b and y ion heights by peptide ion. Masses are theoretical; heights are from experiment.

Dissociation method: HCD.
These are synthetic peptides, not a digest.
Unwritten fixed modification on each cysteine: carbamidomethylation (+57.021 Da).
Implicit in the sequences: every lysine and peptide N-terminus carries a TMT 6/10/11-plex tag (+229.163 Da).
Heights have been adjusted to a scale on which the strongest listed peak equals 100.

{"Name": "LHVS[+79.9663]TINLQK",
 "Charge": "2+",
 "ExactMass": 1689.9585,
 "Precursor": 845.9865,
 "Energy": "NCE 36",
 "peaks": [[343.254, 51, "b1"], [376.276, 100, "y1"], [480.313, 42, "b2"], [504.334, 16, "y2"], [579.382, 13, "b3"], [617.418, 10, "y3"], [731.461, 20, "y4"], [844.545, 7, "y5"], [945.593, 8, "y6"]]}

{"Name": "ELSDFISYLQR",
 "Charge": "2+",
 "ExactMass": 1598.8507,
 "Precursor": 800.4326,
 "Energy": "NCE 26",
 "peaks": [[175.119, 61, "y1"], [303.178, 9, "y2"], [359.213, 68, "b1"], [416.262, 6, "y3"], [472.297, 31, "b2"], [559.329, 13, "b3"], [579.325, 8, "y4"], [666.357, 15, "y5"], [674.356, 100, "b4"], [779.441, 17, "y6"]]}

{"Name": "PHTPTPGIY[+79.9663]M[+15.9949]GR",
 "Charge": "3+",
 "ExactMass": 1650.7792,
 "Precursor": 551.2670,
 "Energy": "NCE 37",
 "peaks": [[175.119, 11, "y1"], [232.140, 7, "y2"], [232.645, 24, "b2 2+"], [283.168, 33, "b3 2+"], [327.223, 2, "b1"], [331.695, 10, "b4 2+"], [379.176, 3, "y3"], [382.219, 13, "b5 2+"], [445.186, 100, "y7 2+"], [459.256, 3, "b7 2+"], [464.282, 59, "b2"], [495.709, 3, "y8 2+"], [565.330, 62, "b3"], [622.206, 12, "y4"], [662.382, 2, "b4"], [735.290, 7, "y5"], [763.430, 19, "b5"], [792.311, 28, "y6"], [889.364, 36, "y7"], [990.411, 2, "y8"], [1087.464, 2, "y9"]]}

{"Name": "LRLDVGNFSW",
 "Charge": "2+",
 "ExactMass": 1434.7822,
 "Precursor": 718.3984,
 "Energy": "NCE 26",
 "peaks": [[205.097, 22, "y1"], [292.129, 34, "y2"], [413.771, 4, "b5 2+"], [439.198, 5, "y3"], [442.282, 4, "b6 2+"], [499.303, 19, "b7 2+"], [572.837, 46, "b8 2+"], [616.353, 100, "b9 2+"], [727.466, 37, "b4"], [826.535, 8, "b5"], [883.556, 5, "b6"], [997.599, 24, "b7"], [1093.542, 5, "y9"], [1144.668, 23, "b8"], [1231.700, 20, "b9"]]}